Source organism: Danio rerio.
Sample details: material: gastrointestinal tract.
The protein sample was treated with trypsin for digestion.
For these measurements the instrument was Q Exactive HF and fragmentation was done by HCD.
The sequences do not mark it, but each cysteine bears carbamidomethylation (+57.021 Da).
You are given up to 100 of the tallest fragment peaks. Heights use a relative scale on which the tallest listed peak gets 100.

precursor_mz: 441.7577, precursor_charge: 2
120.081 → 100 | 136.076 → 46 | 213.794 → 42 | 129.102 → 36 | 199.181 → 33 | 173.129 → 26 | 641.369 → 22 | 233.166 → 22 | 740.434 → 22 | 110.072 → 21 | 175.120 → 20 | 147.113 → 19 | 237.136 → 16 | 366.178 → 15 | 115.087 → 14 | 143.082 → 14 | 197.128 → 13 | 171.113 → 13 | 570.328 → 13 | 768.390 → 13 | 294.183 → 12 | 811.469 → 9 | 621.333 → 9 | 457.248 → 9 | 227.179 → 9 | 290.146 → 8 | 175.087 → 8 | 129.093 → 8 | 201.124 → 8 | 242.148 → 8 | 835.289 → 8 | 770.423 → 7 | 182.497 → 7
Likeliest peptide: AAVALYFK
Confidence: 99%
Alternative assignments: nothing close
Theoretical neutral mass: 881.5011 Da
Error: -0.3 ppm
Explained intensity: 53%
Cleavages seen: 7 of 7
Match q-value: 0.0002
Measured neutral mass: 881.501 Da
Order taken from the database: none
Ion assignments:
  115.087 a2
  120.081 imm(F)
  129.102 y1-H2O
  136.076 imm(Y)
  143.082 b2
  147.113 y1
  171.113 internal-AV
  242.148 b3
  294.183 y2
  457.248 y3
  570.328 y4
  641.369 y5
  740.434 y6
  811.469 y7